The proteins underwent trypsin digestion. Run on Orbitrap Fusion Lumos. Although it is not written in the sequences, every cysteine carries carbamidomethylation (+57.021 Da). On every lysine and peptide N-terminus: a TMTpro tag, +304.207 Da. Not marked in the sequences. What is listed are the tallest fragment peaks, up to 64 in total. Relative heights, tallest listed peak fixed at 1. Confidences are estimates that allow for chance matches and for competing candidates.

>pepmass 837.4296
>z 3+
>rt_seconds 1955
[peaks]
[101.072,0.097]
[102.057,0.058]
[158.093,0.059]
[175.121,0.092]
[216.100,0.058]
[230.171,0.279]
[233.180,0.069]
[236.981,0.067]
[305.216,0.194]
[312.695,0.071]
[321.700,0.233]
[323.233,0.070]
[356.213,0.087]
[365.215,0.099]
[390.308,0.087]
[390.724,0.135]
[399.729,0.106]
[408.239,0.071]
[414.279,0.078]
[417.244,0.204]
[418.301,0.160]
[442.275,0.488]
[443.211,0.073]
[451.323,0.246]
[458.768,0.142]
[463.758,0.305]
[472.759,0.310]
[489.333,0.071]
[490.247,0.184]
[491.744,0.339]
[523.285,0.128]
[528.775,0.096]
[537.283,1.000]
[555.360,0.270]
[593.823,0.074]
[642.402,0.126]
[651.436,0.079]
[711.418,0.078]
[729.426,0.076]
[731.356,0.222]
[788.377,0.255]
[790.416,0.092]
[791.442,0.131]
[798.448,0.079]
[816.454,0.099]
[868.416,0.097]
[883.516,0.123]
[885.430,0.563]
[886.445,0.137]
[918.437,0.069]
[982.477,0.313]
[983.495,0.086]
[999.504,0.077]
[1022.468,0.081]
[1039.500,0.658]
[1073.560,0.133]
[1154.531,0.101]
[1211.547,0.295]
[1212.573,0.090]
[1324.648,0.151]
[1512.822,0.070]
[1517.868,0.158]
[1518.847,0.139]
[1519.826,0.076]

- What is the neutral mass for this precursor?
  2509.267 Da, i.e. (m/z − 1.00728) × 3.

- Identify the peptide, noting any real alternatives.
  HISSSQELLGDGPPGPGSPMSR (99%)

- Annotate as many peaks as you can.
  {"537.283": "b7++", "1039.500": "y11", "885.430": "y9", "442.275": "b1", "491.744": "y10++", "982.477": "y10", "472.759": "b6++", "463.758": "b6-H2O++", "1211.547": "y13", "555.360": "b2", "788.377": "y8", "321.700": "b3++", "731.356": "y7", "305.216": "whole tag", "490.247": "y4", "1324.648": "y14", "1073.560": "b7", "642.402": "b3", "399.729": "b5-H2O++", "1154.531": "y12", "816.454": "b5", "365.215": "b4++", "101.072": "Q immonium", "528.775": "b7-NH3++", "175.121": "y1", "356.213": "b4-H2O++", "1022.468": "y11-NH3", "798.448": "b5-H2O", "414.279": "a1", "711.418": "b4-H2O", "729.426": "b4", "593.823": "b8++", "443.211": "y9++", "312.695": "b3-H2O++", "158.093": "y1-NH3", "102.057": "E immonium", "216.100": "internal SQ"}

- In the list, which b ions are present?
  b1, b2, b3, b4, b5, b6, b7 and b8.

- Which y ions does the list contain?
  y1, y4, y7, y8, y9, y10, y11, y12, y13 and y14.